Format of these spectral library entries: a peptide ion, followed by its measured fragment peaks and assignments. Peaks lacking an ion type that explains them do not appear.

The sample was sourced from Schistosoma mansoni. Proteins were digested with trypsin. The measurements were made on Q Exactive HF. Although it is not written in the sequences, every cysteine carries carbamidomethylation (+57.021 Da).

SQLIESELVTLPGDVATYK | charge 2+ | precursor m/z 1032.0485
```text
216.097(49) b2
270.107(5) int. PGD
329.181(30) b3
369.177(5) int. PGDV
440.212(8) int. PGDVA
482.258(10) y4
581.329(6) y5
769.379(9) b7-H2O
850.428(100) y8
963.510(11) y9
1064.561(19) y10
1163.624(10) y11
1276.721(10) y12
```
Posterior probability: 99%

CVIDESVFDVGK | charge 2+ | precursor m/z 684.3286
```text
120.081(4) immonium F
129.102(5) y1-H2O
130.086(3) y1-NH3
133.043(10) a1
147.112(4) y1
187.107(3) y2-NH3
204.134(10) y2
229.117(3) int. ID
232.111(100) a2
245.077(3) int. DE
260.106(31) b2
303.202(10) y3
314.098(5) int. DES-H2O
332.108(3) int. DES
358.160(2) int. IDE
362.171(3) int. VFD
418.228(12) y4
449.203(5) int. SVFD
565.296(13) y5
751.394(10) y7
862.428(3) y8-H2O
880.437(6) y8
995.464(24) y9
1090.543(2) y10-H2O
1108.551(31) y10
```
Posterior probability: 99%

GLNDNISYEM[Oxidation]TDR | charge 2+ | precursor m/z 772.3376
```text
143.118(21) a2
171.112(7) b2
175.119(18) y1
344.120(9) int. NDN
474.229(7) y4-CH4SO
603.273(6) y5-CH4SO
667.272(8) y5
766.337(15) y6-CH4SO
830.334(8) y6
853.366(100) y7-CH4SO
917.363(87) y7
966.454(25) y8-CH4SO
1030.452(8) y8
1080.494(12) y9-CH4SO
1195.517(7) y10-CH4SO
1309.563(7) y11-CH4SO
```
Posterior probability: 99%

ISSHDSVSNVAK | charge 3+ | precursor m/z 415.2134
```text
86.097(84) immonium L/I
110.071(31) immonium H
129.102(100) y1-H2O
130.086(12) y1-NH3
147.113(13) y1
173.128(4) a2
218.150(12) y2
518.295(4) y5
599.350(8) y6-H2O
704.391(6) y7
819.418(13) y8
956.481(9) y9
```
Posterior probability: 99%